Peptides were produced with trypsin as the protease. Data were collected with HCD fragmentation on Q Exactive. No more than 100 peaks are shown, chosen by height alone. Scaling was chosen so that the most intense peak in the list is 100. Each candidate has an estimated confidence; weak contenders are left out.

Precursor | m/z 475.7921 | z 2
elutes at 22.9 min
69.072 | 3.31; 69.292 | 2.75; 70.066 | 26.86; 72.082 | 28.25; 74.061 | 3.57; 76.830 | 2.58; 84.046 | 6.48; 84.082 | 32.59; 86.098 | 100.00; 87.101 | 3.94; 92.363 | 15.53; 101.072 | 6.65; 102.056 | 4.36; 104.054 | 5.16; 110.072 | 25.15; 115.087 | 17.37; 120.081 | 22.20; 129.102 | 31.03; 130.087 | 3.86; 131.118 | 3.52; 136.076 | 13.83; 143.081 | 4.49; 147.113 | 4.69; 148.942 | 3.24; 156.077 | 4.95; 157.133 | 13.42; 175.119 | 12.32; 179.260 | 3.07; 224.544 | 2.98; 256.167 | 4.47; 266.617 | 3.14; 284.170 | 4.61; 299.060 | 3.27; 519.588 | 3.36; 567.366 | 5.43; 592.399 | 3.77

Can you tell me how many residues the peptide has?
Residues: 9.

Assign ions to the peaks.
y1 = 147.113 | y2 = 284.170 | y5 = 567.366 | b2 = 143.081 | b3 = 256.167 | y1-H2O = 129.102 | y1-NH3 = 130.087 | a2 = 115.087 | immonium Q-NH3 = 84.046 | immonium K-NH3 = 84.082 | immonium L/I = 86.098 | immonium Q = 101.072 | immonium H = 110.072 | immonium L/I M+1 = 87.101

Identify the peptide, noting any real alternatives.
AALQGLLHK
Reliability: 0.98
Could also be: none

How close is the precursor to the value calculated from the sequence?
Calc. m/z 475.7927, error -1.3 ppm.

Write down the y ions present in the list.
y1, y2 and y5.